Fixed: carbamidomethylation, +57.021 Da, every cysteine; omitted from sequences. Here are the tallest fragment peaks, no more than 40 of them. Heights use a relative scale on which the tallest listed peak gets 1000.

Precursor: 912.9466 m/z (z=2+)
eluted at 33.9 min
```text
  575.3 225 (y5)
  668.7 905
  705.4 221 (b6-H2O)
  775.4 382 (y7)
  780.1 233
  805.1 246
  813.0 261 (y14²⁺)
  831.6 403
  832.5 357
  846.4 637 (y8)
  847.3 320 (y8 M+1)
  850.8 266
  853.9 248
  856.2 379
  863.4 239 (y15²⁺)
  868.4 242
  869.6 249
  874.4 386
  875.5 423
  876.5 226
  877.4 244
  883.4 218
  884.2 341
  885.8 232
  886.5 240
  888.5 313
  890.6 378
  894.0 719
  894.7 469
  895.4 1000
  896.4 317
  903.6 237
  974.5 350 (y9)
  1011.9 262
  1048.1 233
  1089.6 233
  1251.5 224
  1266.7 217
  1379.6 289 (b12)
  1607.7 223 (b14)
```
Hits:
1. VTTEEYQKAAEEVEAK, probability 99%
Modified residues: none | Chemical formula: C78H125N19O31 | Explained intensity: 23% | Cleavages seen: 8 of 15 | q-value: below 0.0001 | From protein: MICOS complex subunit Mic19 (Chchd3, Q9CRB9) | Organism: Mus musculus | Measured neutral mass: 1823.879 Da | Order not fixed by the main ion series: T3-Q7, A10-E11, V13-E14, A15-K16

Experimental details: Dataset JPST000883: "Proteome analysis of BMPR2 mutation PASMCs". Sample origin: Mus musculus. Sample conditions: material: pulmonary artery smooth muscle cells; treatment: hypoxia. Digestion protease: trypsin. The instrument used was Orbitrap Fusion ETD. Fragment masses are of low resolution, good to about 0.5 m/z.